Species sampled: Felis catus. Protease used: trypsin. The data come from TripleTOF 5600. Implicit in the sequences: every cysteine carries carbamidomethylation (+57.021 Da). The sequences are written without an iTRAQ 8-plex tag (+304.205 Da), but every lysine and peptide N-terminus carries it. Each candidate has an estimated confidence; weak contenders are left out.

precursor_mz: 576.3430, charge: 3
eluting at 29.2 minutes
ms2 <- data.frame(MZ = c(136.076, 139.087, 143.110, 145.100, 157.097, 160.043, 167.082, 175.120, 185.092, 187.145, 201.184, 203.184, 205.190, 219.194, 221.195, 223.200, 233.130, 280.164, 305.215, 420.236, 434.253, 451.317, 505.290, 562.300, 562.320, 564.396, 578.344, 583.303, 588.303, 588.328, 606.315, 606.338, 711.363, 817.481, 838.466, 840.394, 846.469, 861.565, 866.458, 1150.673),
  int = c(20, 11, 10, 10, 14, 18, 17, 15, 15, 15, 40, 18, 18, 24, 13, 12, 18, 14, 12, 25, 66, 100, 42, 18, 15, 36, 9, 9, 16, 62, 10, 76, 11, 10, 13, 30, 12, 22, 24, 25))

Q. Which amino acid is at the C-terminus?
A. Lysine, i.e. K.

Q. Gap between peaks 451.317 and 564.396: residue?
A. Peak-to-peak difference 113.079; matches leucine or isoleucine (L/I), residue mass 113.084.

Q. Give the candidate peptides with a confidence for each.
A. EATPYPSLIK [99%]

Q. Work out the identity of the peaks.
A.
451.317 y1
564.396 y2
861.565 y5
434.253 b1
505.290 b2
606.338 b3
866.458 b5
588.328 b3-18
578.344 a3
157.097 internal-PS-28
167.082 internal-PS-18
185.092 internal-PS
136.076 Imm-Y

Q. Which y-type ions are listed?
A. y1, y2 and y5.

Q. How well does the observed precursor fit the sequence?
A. The expected m/z is 576.3448, making the error -3.2 ppm.

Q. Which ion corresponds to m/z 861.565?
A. mz=861.565; ion=y5; description=the last 5 residues (PSLIK), charge 1+